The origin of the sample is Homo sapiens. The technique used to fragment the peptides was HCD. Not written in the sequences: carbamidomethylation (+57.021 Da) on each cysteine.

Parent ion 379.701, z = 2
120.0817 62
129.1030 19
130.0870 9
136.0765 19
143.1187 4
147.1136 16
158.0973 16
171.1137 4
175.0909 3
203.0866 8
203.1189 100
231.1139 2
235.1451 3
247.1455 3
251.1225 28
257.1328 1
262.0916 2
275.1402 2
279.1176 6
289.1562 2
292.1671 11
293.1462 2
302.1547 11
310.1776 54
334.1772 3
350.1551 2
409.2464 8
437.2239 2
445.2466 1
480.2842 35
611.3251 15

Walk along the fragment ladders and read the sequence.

Precursor m/z 379.701, charge 2+, neutral mass 757.387 Da.

For the y series, read from the C-terminus and start from water plus a proton (19.018):
y1 147.1136: +128.0958 = K
y2 310.1776: +163.0640 = Y
y3 409.2464: +99.0688 = V
y4 480.2842: +71.0378 = A
y5 611.3251: +131.0409 = M
Gap between the last y ion and the whole peptide (MH+): 147.07 = F

Take a proton (1.007) as the start and read the b series from the N-terminus:
b2 279.1176: +278.1103 = a gap (could be F + M, in either order)
b3 350.1551: +71.0375 = A
Interval from the last b ion to the full peptide (MH+ less H2O): 390.23 = a gap, not read here

Calculated mass 757.383 Da; matched peptide FMAVYK.

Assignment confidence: 99%
Explained peaks:
| m/z | ion |
|---|---|
| 120.0817 | F immonium |
| 129.1030 | y1-H2O |
| 130.0870 | y1-NH3 |
| 136.0765 | Y immonium |
| 143.1187 | AV-CO internal |
| 147.1136 | y1 |
| 171.1137 | AV internal |
| 175.0909 | MA-CO internal |
| 203.0866 | MA internal |
| 251.1225 | a2 |
| 279.1176 | b2 |
| 292.1671 | y2-H2O |
| 302.1547 | MAV internal |
| 310.1776 | y2 |
| 334.1772 | AVY internal |
| 350.1551 | b3 |
| 409.2464 | y3 |
| 480.2842 | y4 |
| 611.3251 | y5 |